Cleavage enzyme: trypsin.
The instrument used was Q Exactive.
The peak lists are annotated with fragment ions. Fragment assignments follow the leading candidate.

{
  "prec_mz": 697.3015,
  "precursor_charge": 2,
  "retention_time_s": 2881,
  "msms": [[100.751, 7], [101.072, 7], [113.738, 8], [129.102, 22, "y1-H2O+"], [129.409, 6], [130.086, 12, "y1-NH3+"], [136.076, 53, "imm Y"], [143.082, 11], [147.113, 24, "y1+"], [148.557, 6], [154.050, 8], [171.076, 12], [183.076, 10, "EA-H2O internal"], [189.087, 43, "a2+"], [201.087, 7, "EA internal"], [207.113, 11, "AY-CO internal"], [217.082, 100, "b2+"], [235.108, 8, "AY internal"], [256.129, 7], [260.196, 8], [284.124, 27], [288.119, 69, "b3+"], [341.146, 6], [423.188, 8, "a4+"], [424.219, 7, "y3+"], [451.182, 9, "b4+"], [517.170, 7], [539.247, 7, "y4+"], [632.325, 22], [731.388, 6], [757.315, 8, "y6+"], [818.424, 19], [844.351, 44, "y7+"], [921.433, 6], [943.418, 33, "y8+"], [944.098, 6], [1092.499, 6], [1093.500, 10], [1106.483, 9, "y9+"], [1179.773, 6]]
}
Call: SEAYVSSMDNYK
Posterior probability: 99%
Modifications: none; Precursor mass error: +1.2 ppm; Bond coverage: 8 of 11; Observed mass: 1392.588 Da; Order taken from the database: S1-E2, S7-M8, N10-Y11